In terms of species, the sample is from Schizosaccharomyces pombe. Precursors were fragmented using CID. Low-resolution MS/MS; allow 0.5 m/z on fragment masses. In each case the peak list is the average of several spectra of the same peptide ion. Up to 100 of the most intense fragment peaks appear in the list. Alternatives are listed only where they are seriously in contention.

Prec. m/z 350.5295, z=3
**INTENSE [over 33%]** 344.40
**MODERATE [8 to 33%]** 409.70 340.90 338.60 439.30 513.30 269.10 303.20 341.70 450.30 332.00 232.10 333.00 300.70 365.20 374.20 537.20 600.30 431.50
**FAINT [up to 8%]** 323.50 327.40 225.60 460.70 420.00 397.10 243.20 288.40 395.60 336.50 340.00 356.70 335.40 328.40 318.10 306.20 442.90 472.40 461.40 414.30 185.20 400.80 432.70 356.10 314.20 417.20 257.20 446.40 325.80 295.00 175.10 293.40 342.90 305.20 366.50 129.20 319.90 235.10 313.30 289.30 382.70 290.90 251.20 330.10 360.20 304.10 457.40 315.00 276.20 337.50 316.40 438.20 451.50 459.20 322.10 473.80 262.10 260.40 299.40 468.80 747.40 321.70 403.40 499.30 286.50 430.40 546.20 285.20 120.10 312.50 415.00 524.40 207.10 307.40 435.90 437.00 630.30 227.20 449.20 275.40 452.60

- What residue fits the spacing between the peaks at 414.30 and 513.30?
  The residue matching the gap of 99.00 is valine (V), residue mass 99.07.

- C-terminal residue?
  Arginine [R].

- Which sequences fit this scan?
  1. KVEGVSFAGR	0.99

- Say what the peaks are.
  m/z 344.40: precursor-H2O+++
m/z 409.70: b(8)++
m/z 513.30: b(5)+
m/z 269.10: y(5)++
m/z 303.20: y(3)+
m/z 450.30: y(4)+
m/z 232.10: y(2)+
m/z 300.70: b(6)++
m/z 365.20: b(7)-H2O++
m/z 374.20: b(7)++
m/z 537.20: y(5)+
m/z 600.30: b(6)+
m/z 414.30: b(4)+
m/z 175.10: y(1)+
m/z 747.40: b(7)+

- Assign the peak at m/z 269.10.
  m/z 269.10 is y(5)++: the last 5 residues (SFAGR), charge 2+.